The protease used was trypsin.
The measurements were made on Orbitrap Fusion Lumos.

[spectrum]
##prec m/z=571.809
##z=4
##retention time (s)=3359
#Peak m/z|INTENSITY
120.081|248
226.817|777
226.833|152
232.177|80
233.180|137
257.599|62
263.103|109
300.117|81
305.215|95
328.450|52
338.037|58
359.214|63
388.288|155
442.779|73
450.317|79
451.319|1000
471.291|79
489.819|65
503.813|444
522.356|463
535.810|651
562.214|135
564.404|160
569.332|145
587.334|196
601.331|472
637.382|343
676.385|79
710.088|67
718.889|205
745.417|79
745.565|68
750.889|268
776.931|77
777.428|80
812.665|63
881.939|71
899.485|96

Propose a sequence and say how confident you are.
#1 [+304.2071]-M[+15.9949]K[+304.2071]GEMPSDFDAK[+304.2071] [very strong, 99%]

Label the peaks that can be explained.
y1 = 451.319; b4++ = 535.810; b5++ = 601.331; y2 = 522.356; y3 = 637.382; b8++ = 750.889; imm F = 120.081; PSDFD internal = 562.214; DF internal = 263.103; y5 = 899.485; intact tag = 305.215; PSD internal = 300.117; b3++ = 471.291; b2++ = 442.779; b10++ = 881.939

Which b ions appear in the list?
b2, b3, b4, b5, b8 and b10.

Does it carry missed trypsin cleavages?
1 found, after K2.